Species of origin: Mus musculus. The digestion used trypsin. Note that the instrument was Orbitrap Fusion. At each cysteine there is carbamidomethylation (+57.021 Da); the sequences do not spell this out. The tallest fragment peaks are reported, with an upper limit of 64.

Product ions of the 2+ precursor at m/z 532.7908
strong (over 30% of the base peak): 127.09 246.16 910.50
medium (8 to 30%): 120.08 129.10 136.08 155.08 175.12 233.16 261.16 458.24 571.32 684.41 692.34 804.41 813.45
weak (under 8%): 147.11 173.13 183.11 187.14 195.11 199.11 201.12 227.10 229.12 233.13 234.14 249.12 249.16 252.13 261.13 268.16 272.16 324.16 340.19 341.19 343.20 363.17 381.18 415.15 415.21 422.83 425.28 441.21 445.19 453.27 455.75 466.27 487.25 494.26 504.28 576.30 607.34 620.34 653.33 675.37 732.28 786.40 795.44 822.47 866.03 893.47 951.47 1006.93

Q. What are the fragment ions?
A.
m/z 175.12: y1
m/z 246.16: y2
m/z 458.24: y4
m/z 571.32: y5
m/z 684.41: y6
m/z 813.45: y7
m/z 910.50: y8
m/z 455.75: y8++
m/z 504.28: y9++
m/z 155.08: b2
m/z 252.13: b3
m/z 381.18: b4
m/z 494.26: b5
m/z 441.21: y4-NH3
m/z 795.44: y7-H2O
m/z 893.47: y8-NH3
m/z 363.17: b4-H2O
m/z 127.09: a2
m/z 466.27: a5
m/z 195.11: PP internal
m/z 199.11: PE-CO internal
m/z 227.10: PE internal
m/z 324.16: PPE internal
m/z 340.19: PEL internal
m/z 453.27: PELL internal

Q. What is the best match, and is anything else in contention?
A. GPPELLPDAR
Match confidence: very strong, 99%
Other candidates: none

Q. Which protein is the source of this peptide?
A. Rho guanine nucleotide exchange factor 33 (Arhgef33, Q8BW86), residues 605 to 614.

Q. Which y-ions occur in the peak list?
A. y1, y2, y4, y5, y6, y7, y8 and y9.